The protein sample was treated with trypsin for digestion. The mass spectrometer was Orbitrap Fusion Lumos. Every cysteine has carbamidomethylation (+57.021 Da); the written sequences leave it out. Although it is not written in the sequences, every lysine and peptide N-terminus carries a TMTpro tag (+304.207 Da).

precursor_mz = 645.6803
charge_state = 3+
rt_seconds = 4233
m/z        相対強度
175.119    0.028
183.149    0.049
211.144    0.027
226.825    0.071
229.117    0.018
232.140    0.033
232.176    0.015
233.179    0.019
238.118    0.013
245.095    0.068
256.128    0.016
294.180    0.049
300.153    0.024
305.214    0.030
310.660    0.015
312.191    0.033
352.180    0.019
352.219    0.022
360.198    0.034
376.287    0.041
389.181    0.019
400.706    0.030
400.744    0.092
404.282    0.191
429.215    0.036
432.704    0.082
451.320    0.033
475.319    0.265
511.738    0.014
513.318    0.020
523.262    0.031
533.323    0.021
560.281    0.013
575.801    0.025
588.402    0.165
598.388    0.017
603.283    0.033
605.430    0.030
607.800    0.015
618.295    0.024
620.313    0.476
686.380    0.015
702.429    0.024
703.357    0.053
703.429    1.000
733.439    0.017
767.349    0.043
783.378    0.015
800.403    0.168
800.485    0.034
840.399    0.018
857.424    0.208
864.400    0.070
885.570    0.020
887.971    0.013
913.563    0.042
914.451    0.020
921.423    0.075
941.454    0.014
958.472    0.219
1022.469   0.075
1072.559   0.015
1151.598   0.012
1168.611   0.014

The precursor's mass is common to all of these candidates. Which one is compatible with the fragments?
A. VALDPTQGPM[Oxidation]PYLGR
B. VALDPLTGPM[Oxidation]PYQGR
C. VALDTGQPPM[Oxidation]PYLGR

Chosen: B (VALDPLTGPM[Oxidation]PYQGR). A count of matched b and y ions gives 7 for A, 18 for B and 6 for C.

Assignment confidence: very strong
Ion assignments: 175.12 is y1+, 232.14 is y2+, 360.20 is y3+, 523.26 is y4+, 620.31 is y5+, 310.66 is y5++, 767.35 is y6+, 864.40 is y7+, 432.70 is y7++, 921.42 is y8+, 1022.47 is y9+, 511.74 is y9++, 404.28 is b1+, 475.32 is b2+, 588.40 is b3+, 703.43 is b4+, 800.49 is b5+, 913.56 is b6+, 603.28 is y5-NH3+, 800.40 is y7-CH4SO+, 400.71 is y7-CH4SO++, 857.42 is y8-CH4SO+, 958.47 is y9-CH4SO+, 1168.61 is y11-CH4SO+, 607.80 is y11-H2O++, 376.29 is a1+, 885.57 is a6+, 183.15 is internal-PL-CO, 211.14 is internal-PL, 229.12 is internal-LD, 238.12 is internal-TGP-H2O, 245.10 is internal-PM[Oxidation], 256.13 is internal-TGP, 294.18 is internal-PLT-H2O, 300.15 is internal-ALD, 312.19 is internal-PLT, 389.18 is internal-PYQ, 305.21 is cleaved tag